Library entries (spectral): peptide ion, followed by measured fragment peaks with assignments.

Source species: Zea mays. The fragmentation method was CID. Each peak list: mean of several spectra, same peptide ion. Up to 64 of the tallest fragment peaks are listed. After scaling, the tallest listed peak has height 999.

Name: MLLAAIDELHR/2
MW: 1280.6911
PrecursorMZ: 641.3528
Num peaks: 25
217.1326 199 a2
245.1264 142 b2
312.1746 68 y2
316.1642 36
358.2092 175 b3
359.2027 57
387.1999 82
425.2539 80 y3
427.2225 63 y7++
429.2478 124 b4
462.7395 73 y8++
472.2847 44 a5
500.2802 75 b5
519.2837 117 y9++
554.2965 177 y4
613.3653 42 b6
652.2933 44 y5-NH3
669.3216 560 y5
782.4046 599 y6
836.4234 51
853.4396 911 y7
907.4558 64 y8-NH3
924.4767 999 y8
1037.5604 627 y9
1150.6420 61 y10
Assignment confidence: 99%

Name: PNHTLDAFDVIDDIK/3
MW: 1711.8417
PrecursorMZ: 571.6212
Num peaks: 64
274.1442 177
290.1273 67
330.6530 109 b6-H2O++
331.1495 129 b3-H2O
353.1680 77
371.1963 95
376.2255 95
398.2093 88
419.2007 128
450.2077 68 b4
457.2143 66
475.2442 133 internal-FDVI
484.2458 66
489.2092 68
490.2423 258 y4
506.2263 230 b9++
523.7437 85
545.2735 74 b5-H2O
545.3288 71
555.7565 70 b10++
564.2050 74
565.9752 122
579.2373 68
601.3184 105
602.7816 74
603.3275 849 y5
618.2610 80
636.2626 103
647.3176 69
658.3261 86
660.3099 130 b6-H2O
661.2803 73 b6-NH3
678.3133 312 b6
679.3079 116 b6 isotope
686.3629 85
689.6693 78
690.3283 105
702.3263 91
702.3901 691 y6
704.3220 84
704.4042 130
710.8857 96
714.2927 65
717.3910 116
731.3286 134 b7-H2O
744.8879 83
749.3462 481 b7
764.8439 112
771.3588 112
774.3676 72
799.4111 102 y7-H2O
801.3516 177
801.4152 159
809.4028 66
817.4189 999 y7
899.4165 94
964.4657 107
964.4853 200 y8
964.5071 134
1011.4404 167 b9
1012.4479 172 b9 isotope
1028.4407 74
1045.5363 68
1110.4805 109
Assignment confidence: 99%

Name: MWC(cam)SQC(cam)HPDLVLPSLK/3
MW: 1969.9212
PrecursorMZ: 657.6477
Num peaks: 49
290.1267 391 a2
318.1192 88 b2
319.1183 75
332.1537 109
380.1417 98
425.2351 82 internal-PDLV
444.2748 236 y4
450.1566 60 a3
478.1462 161 b3
479.2364 79
491.2938 74 y9++
513.1816 98 internal-SQC(cam)H
520.3055 63
549.2211 61
552.7629 56
557.3563 128 y5
559.3606 62
602.3786 29
608.2854 190
613.9625 122 y15+++
614.6337 111
634.7949 238
639.8319 65 y11++
645.2112 62
645.3130 117
673.2101 115
694.8607 60 y12-H2O++
704.3745 95
733.3012 45
747.3822 532 y13++
769.5044 105 y7
795.3963 102
796.3829 54
818.3940 80 y14-H2O++
819.3893 123
827.3979 999 y14++
838.3438 39
860.2841 42
912.9189 42
920.4350 338 y15++
937.4045 63
957.4623 519
981.5836 293 y9
1050.4980 65
1061.4656 66
1118.6443 71 y10
1210.5273 80
1212.5134 50
1381.5823 35
Assignment confidence: 99%